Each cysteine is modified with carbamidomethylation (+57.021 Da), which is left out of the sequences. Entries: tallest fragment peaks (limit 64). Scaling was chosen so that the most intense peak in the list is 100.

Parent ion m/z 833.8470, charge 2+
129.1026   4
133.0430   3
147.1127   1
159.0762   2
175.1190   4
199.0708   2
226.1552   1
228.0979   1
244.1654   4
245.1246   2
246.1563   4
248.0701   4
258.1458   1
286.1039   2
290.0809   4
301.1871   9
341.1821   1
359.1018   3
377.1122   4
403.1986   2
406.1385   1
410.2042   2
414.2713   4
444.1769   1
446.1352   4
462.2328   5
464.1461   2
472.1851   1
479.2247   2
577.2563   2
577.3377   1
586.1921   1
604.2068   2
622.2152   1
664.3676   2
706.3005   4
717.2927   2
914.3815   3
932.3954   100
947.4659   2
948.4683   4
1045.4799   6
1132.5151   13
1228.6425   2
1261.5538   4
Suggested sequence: ASSCESIPEEDSEAR
Certainty: very high, 99%
Modifications: only the fixed ones; Chemical formula: C64H103N19O31S; Error: +0.4 ppm; Intensity explained: 76%; Cleavages seen: 10 of 14; Protein: A-kinase anchor protein SPHKAP (Sphkap, Q6NSW3); Position in protein: 1065-1079; Protein's organism: Mus musculus; Observed mass: 1665.679 Da
Labelled peaks: [(133.0430, "imm C(cam)"), (159.0762, "b2"), (175.1190, "y1"), (228.0979, "b3-H2O"), (246.1563, "y2"), (248.0701, "internal-SC"), (290.0809, "internal-CE"), (359.1018, "internal-SCE-H2O"), (377.1122, "internal-SCE"), (406.1385, "b4"), (462.2328, "y4"), (464.1461, "internal-SSCE"), (577.2563, "y5"), (604.2068, "b6-H2O"), (622.2152, "b6"), (706.3005, "y6"), (717.2927, "b7-H2O"), (914.3815, "y8-H2O"), (932.3954, "y8"), (1045.4799, "y9"), (1132.5151, "y10"), (1261.5538, "y11")]

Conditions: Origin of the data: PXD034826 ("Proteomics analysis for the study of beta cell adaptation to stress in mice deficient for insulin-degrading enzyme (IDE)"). The biological source of the sample is Mus musculus. Conditions of this sample: strain: NOD; material: pancreatic islets. The protein sample was treated with trypsin for digestion. Instrument | timsTOF. Multiply charged fragments may be listed at their singly charged m/z, since the data were charge-deconvoluted.